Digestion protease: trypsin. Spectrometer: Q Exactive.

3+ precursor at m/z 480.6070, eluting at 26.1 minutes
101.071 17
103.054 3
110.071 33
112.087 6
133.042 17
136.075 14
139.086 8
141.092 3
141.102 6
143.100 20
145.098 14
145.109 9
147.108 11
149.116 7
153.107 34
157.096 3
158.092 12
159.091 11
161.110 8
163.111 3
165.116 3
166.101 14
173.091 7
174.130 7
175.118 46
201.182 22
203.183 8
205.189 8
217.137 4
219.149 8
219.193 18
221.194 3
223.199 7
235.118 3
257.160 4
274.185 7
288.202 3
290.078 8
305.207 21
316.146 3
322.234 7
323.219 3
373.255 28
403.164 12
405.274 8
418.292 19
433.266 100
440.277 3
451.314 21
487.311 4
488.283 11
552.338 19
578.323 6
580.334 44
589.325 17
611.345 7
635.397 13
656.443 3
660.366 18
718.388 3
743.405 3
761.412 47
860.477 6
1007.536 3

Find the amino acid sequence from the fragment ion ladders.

A precursor at m/z 480.6070 with charge 3+ means a neutral mass of 1438.799 Da.

y-ion series, C-terminus onward, starting at 19.018 (water plus a proton):
y1 175.118: +156.100 = R
y2 274.185: +99.067 = V
y3 373.255: +99.070 = V
y4 488.283: +115.028 = D
y5 589.325: +101.042 = T
y6 660.366: +71.041 = A
y7 761.412: +101.046 = T
y8 860.477: +99.065 = V
y9 1007.536: +147.059 = F
From the last y ion to the intact peptide (MH+): 432.27 = Q with the terminal +304.21

Reading from the N-terminal end, the b series starts at a proton (1.007):
b1 433.266: +432.259 = Q with the terminal +304.21
b2 580.334: +147.068 = F

The spectrum matches (itraq8)-QFVTATDVVR, whose calculated mass is 1438.809 Da.

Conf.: 99%
Explained peaks: [(101.07, "imm(Q)"), (112.09, "imm(R-NH3)"), (145.10, "int. TA-CO"), (158.09, "y1-NH3"), (173.09, "int. TA"), (175.12, "y1"), (257.16, "y2-NH3"), (274.19, "y2"), (316.15, "int. TDV"), (373.26, "y3"), (405.27, "a1"), (433.27, "b1"), (488.28, "y4"), (552.34, "a2"), (580.33, "b2"), (589.33, "y5"), (660.37, "y6"), (743.41, "y7-H2O"), (761.41, "y7"), (860.48, "y8"), (1007.54, "y9")]